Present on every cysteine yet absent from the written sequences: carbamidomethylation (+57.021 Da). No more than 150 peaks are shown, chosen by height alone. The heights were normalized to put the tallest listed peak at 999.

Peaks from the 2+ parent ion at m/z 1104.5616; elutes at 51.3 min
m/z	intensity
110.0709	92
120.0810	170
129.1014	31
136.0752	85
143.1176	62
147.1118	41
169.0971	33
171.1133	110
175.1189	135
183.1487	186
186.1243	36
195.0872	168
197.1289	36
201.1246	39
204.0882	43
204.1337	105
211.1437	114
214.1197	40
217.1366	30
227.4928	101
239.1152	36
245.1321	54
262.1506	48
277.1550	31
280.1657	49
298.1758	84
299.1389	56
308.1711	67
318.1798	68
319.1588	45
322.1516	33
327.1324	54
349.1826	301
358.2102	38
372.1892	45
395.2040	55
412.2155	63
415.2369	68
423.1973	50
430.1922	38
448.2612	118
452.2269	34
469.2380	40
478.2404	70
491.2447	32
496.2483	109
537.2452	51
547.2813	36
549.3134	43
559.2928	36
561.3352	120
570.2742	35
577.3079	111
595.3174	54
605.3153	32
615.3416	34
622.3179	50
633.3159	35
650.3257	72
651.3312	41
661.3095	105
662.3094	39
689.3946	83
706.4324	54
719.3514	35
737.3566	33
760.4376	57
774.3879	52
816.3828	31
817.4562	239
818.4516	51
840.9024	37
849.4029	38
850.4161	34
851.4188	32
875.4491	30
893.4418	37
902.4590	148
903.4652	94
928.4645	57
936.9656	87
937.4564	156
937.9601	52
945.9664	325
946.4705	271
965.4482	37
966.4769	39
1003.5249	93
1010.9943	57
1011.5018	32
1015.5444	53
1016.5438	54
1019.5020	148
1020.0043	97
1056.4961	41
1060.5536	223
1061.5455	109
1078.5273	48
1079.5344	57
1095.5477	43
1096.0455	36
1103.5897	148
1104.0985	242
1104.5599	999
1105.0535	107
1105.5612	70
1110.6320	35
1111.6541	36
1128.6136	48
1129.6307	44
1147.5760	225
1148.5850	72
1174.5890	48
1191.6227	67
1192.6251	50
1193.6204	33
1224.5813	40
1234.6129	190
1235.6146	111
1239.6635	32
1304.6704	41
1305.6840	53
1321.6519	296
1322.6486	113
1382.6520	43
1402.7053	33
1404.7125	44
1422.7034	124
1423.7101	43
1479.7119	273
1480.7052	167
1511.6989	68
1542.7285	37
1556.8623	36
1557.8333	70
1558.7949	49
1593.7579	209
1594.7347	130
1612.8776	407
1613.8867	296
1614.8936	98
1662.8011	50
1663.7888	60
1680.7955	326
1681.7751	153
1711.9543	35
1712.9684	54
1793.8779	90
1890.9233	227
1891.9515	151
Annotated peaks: y1+ +R 175.1189, y2+ +S 262.1506, y3+ +S 349.1826, y5+ +LV 561.3352, y6+ +Q 689.3946, y7+ +A 760.4376, y8+ +G 817.4562, y9+ +W 1003.5249, y10+ +G 1060.5536, y11+ +S 1147.5760, y12+ +S 1234.6129, y13+ +S 1321.6519, y14+ +T 1422.7034, y15+ +G 1479.7119, y16+ +N 1593.7579, y17+ +S 1680.7955, y17++ 840.9024, y18+ +L 1793.8779, y19+ +P 1890.9233, y19++ 945.9664, y20++ +F 1019.5020, b2+ +AV 171.1133, b3+ +F 318.1798, b4+ +P 415.2369, b6+ +LS 615.3416, y17-H2O+ 1662.8011, y17-NH3+ 1663.7888, y19-H2O++ 936.9656, y19-NH3++ 937.4564, y20-NH3++ 1010.9943, a2+ 143.1176, parent-H2O++ 1095.5477, parent++ 1104.5599, internal PL-CO 183.1487, internal LS 201.1246, internal PL 211.1437, internal PLS-H2O 280.1657, internal PLS 298.1758, internal FPL 358.2102, internal LSNG 372.1892, internal PLSN 412.2155, internal PLSNG 469.2380, immonium F 120.0810, y19-NH3++ iso1 937.9601, y19++ iso1 946.4705, y20-NH3++ iso1 1011.5018, y20++ iso1 1020.0043, parent-H2O++ iso1 1096.0455, parent++ iso1 1105.0535, parent++ iso2 1105.5612, y11+ iso1 1148.5850, y12+ iso1 1235.6146, y13+ iso1 1322.6486, y14+ iso1 1423.7101, y15+ iso1 1480.7052
Putative peptide: AVFPLSNGTSSSGWGAQLVSSR (0.99)
PTMs: none; Molecular formula: C96H150N28O32; Monoisotopic mass: 2207.0971 Da; Protein match: Protein-glutamine gamma-glutamyltransferase E (TGM3, A6QP57); Location: 70-91; Protein's organism: Bos taurus; Neutral mass: 2207.109 Da; Order not fixed by the main ion series: A1-V2, L18-V19

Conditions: The analysed material came from Bos taurus. Recorded for this sample: strain: Holstein; material: rumen epithelium. Proteins were digested with trypsin. Fragmentation: HCD; instrument: Q Exactive HF.